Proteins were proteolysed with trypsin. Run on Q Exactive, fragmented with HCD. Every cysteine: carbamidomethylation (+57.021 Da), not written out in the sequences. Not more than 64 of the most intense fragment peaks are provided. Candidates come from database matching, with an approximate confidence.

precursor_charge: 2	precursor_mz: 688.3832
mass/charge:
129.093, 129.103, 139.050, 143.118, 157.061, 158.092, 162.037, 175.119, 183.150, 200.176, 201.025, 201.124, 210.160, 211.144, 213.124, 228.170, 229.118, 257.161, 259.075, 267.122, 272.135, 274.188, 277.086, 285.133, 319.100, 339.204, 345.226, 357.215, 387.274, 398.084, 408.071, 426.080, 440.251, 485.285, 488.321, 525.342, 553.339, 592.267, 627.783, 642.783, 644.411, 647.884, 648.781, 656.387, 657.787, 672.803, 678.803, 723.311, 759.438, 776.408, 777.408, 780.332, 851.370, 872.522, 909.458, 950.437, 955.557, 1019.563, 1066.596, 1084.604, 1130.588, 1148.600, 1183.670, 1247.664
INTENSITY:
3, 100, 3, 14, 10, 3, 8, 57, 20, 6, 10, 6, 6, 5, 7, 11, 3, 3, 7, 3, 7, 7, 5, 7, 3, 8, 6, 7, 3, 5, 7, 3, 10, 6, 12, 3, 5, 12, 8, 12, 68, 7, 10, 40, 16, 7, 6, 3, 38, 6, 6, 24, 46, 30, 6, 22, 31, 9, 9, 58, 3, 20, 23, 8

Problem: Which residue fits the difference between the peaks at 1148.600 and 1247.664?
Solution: The distance between the peaks is 99.064, which fits the residue mass of valine (V), 99.068.

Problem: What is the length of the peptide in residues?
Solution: 12 residues long.

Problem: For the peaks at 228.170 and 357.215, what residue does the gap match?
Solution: Here the gap is 129.045, a match for glutamate (E) with its residue mass of 129.043.

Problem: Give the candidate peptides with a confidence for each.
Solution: KVEM(ox)LDGVTIVR - 0.99

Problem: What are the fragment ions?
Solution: y1-17 (158.09), y1 (175.12), a2 (200.18), b2-18 (210.16), b2-17 (211.14), b2 (228.17), y2-17 (257.16), y2 (274.19), b3-18 (339.20), b3 (357.22), y3 (387.27), b4-64 (440.25), y4 (488.32), b5-64 (553.34), y6 (644.41), precursor-64^2 (656.39), y7 (759.44), y8 (872.52), y9-64 (955.56), y9 (1019.56), y10-64 (1084.60), y10-18 (1130.59), y10 (1148.60), y11-64 (1183.67), y11 (1247.66)

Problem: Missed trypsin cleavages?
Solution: Missed cleavage count: 1; located after K1.

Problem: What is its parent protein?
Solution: Large ribosomal subunit protein uL6z/uL6y (RPL9B, P49209), residues 128 to 139 (other genes whose proteins hold it: 5).

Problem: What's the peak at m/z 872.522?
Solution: m/z 872.522, ion y8, the last 8 residues (LDGVTIVR), charge 1+.

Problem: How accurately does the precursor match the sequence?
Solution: The calculated value is m/z 688.3843, and the resulting error is -1.6 ppm.